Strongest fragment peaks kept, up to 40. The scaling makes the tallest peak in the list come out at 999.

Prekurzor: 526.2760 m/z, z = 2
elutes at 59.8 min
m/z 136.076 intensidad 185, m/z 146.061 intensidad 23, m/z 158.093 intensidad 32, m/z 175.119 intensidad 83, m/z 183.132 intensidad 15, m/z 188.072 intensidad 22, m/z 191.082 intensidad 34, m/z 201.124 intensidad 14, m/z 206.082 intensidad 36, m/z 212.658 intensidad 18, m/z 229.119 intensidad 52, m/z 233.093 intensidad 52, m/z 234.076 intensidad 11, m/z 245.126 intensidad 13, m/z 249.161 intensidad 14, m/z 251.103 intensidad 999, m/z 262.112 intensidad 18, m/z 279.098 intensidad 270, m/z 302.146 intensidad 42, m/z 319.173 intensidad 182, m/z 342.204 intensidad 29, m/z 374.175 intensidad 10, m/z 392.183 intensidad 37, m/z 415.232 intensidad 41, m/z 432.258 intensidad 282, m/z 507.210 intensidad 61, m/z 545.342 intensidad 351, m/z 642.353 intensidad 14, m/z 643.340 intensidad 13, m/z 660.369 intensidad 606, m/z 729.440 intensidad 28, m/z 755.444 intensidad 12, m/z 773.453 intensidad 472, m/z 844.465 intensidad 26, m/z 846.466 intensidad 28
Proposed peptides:
1. DYLDILGSR, 99%
Molecular formula: C46H74N12O16
Precursor error: +2.7 ppm
Cleavages seen: 6 of 8
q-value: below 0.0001
Fragment annotation:
| m/z | ion |
|---|---|
| 175.119 | y1 |
| 319.173 | y3 |
| 432.258 | y4 |
| 545.342 | y5 |
| 660.369 | y6 |
| 773.453 | y7 |
| 279.098 | b2 |
| 392.183 | b3 |
| 507.210 | b4 |
| 158.093 | y1-NH3 |
| 245.126 | y2-NH3 |
| 302.146 | y3-NH3 |
| 415.232 | y4-NH3 |
| 642.353 | y6-H2O |
| 643.340 | y6-NH3 |
| 755.444 | y7-H2O |
| 374.175 | b3-H2O |
| 251.103 | a2 |
| 201.124 | int(LD-CO) |
| 229.119 | int(LD) |
| 342.204 | int(LDI) |
| 136.076 | imm(Y) |

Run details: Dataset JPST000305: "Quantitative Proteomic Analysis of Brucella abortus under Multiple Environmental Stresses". The sample was sourced from Brucella abortus. Sample conditions: strain: 104-M; material: cells. The digestion used trypsin. MS instrument: Q Exactive.